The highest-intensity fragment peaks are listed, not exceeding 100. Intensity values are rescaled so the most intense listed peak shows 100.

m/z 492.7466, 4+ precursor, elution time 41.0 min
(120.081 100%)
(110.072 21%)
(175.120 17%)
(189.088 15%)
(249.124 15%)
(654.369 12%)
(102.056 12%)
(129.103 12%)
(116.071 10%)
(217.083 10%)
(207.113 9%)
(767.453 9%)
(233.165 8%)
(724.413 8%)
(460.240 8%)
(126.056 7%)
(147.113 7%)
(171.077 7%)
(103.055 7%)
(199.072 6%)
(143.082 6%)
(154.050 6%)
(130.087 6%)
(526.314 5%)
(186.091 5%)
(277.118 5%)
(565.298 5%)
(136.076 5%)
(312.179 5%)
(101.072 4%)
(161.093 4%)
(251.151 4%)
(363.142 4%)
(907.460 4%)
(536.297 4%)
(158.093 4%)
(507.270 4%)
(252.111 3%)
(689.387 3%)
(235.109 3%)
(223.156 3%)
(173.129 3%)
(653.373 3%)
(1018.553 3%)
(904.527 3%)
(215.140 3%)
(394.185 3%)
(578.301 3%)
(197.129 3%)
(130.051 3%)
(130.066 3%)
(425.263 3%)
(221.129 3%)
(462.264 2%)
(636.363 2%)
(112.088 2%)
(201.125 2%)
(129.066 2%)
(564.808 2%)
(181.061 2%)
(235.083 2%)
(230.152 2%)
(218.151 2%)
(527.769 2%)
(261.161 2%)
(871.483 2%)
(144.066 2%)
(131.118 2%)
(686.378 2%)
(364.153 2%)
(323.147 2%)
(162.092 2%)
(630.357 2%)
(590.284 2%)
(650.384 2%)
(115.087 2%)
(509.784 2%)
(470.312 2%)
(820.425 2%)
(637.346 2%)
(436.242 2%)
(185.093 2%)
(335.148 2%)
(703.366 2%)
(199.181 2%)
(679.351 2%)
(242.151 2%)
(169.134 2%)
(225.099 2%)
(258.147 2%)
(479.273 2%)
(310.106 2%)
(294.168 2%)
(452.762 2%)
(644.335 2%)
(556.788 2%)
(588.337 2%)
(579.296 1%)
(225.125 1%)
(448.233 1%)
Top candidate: FESESELQNHIQTIHR (99%)
Mods: none
Theoretical neutral mass: 1966.9497 Da
Mass error: +3.9 ppm
Source protein: Zinc finger protein 521 (ZNF521, Q96K83)
Location: 1147-1162
Measured neutral mass: 1966.957 Da
Residues whose order the peaks leave open: F1-E2, E4-E6, L7-Q8
Fragment ions: 120.081 = F immonium, 110.072 = H immonium, 175.120 = y1+, 189.088 = int ES-CO, 249.124 = a2+, 654.369 = y5+, 102.056 = E immonium, 217.083 = int ES, 767.453 = y6+, 199.072 = int ES-H2O, 526.314 = y4+, 277.118 = b2+, 565.298 = y9-NH3++, 312.179 = y2+, 101.072 = Q immonium, 251.151 = int HI, 158.093 = y1-NH3+, 252.111 = int NH, 223.156 = int HI-CO, 1018.553 = y8+, 904.527 = y7+, 215.140 = int TI, 197.129 = int TI-H2O, 425.263 = y3+, 636.363 = y5-H2O+, 112.088 = R-NH3 immonium, 564.808 = y9-H2O++, 364.153 = b3+, 630.357 = y10++, 509.784 = y8++, 637.346 = y5-NH3+, 242.151 = int LQ, 294.168 = y2-H2O+, 452.762 = y7++

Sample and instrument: Species sampled: Homo sapiens. Digestion protease: trypsin. Fragmented by HCD.